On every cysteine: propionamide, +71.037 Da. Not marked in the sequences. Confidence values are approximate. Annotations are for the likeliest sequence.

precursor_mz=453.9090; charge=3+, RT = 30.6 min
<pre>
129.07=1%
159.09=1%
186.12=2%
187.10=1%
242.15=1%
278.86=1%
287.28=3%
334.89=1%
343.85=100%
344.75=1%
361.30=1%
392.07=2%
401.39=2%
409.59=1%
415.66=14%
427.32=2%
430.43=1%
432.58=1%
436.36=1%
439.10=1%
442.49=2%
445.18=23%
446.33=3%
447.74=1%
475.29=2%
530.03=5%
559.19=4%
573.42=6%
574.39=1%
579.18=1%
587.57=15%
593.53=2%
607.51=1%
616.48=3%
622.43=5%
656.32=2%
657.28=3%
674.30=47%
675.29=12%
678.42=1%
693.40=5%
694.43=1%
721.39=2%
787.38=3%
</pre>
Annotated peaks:
ion	m/z
y4	445.18
y5	573.42
y5 2+	287.28
y6 2+	343.85
y7 2+	401.39
y9 2+	530.03
y10 2+	587.57
y11 3+	415.66
b5	559.19
b6	674.30
b7	787.38
b6-NH3	657.28
y4 iso1	446.33
y5 iso1	574.39
b6 iso1	675.29
Candidates, best first:
1. DADKEDIKGQIK: 99%
Modified residues: none
Chemical formula: C57H98N16O22
Mass error: +0.7 ppm
Backbone bonds with an ion: 7 of 11
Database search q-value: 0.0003
Source protein: Trigger factor (tig, Q180E9)
Position in protein: 402-413
Organism: Clostridioides difficile
Precursor neutral mass: 1358.705 Da

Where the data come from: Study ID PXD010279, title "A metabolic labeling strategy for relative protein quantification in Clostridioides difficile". Species sampled: Clostridioides difficile 630. The sample: strain: 630Δerm; material: cells; extract: cytosolic protein fraction; medium: brain heart infusion (BHI) complex medium; time: late exponential phase; internal standard: 15N-labelled cells grown on 15N-CDCM. The protein sample was treated with trypsin for digestion. Fragmentation by CID; spectra measured on LTQ Orbitrap Velos. The fragment scans are low resolution (about ±0.5 m/z).